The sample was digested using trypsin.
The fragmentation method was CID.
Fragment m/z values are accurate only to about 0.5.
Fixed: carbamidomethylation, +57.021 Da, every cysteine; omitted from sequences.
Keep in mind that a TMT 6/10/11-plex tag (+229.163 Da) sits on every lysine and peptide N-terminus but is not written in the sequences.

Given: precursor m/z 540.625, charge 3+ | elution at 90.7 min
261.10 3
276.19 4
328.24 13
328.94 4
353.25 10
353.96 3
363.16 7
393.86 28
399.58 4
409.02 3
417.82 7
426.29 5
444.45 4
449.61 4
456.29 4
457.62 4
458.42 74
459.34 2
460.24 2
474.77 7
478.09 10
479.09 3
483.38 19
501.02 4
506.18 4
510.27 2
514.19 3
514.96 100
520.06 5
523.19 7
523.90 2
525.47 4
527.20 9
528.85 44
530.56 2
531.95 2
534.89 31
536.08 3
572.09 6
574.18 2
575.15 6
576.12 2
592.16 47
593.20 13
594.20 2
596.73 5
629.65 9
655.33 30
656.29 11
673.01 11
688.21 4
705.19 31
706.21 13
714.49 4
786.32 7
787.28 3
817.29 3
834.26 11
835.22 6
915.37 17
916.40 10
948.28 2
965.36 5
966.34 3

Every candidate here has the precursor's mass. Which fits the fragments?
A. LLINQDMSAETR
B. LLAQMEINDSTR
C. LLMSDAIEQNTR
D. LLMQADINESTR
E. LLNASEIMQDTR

B, LLAQMEINDSTR.

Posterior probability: 99%
Ion assignments:
| m/z | ion |
|---|---|
| 514.96 | b7++ |
| 458.42 | b6++ |
| 592.16 | y5 |
| 534.89 | precursor-H2O+++ |
| 705.19 | y6 |
| 655.33 | b4 |
| 393.86 | b5++ |
| 483.38 | y8++ |
| 915.37 | b6 |
| 593.20 | y5 isotope |
| 328.24 | b4++ |
| 706.21 | y6 isotope |
| 834.26 | y7 |
| 656.29 | b4 isotope |
| 673.01 | b10++ |
| 353.25 | y6++ |
| 478.09 | y4 |
| 916.40 | b6 isotope |
| 629.65 | b9++ |
| 527.20 | b3 |
| 363.16 | y3 |
| 786.32 | b5 |
| 575.15 | y5-NH3 |
| 835.22 | y7 isotope |
| 965.36 | y8 |
| 276.19 | y2 |
| 456.29 | b2 |
| 966.34 | y8 isotope |
| 479.09 | y4 isotope |
| 787.28 | b5 isotope |
| 576.12 | y5-NH3 isotope |